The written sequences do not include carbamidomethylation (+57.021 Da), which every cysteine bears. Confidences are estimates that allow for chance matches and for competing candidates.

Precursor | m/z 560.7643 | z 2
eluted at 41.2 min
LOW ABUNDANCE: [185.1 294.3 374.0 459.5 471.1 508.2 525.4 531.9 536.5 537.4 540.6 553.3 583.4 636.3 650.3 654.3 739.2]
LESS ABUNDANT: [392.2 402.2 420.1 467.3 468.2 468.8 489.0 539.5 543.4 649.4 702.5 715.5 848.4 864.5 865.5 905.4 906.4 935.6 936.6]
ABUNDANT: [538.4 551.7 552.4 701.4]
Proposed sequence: SGAGFYAYER (confident)
PTMs: none
Elemental formula: C51H69N13O16
Calculated mass: 1119.4985 Da
Bonds covered: 6 of 9
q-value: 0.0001
Neutral mass: 1119.514 Da
Residues whose order the peaks leave open: S1-G2, Y8-R10
Peak assignments:
392.2: a5
402.2: b5-H2O
420.1: b5
467.3: y3
489.0: y8++
538.4: y4
539.5: y4 isotope
551.7: precursor-H2O++
583.4: b6
636.3: b7-H2O
654.3: b7
701.4: y5
702.5: y5 isotope
848.4: y6
905.4: y7
906.4: y7 isotope

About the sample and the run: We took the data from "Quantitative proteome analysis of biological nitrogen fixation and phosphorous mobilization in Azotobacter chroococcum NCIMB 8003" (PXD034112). Experimental condition: organism: Azotobacter chroococcum; strain: NCIMB 8003; material: cells. Digestion: trypsin. Mass spectrometer: Orbitrap Fusion. Fragmentation method: CID. The fragment scans are low resolution (about ±0.5 m/z).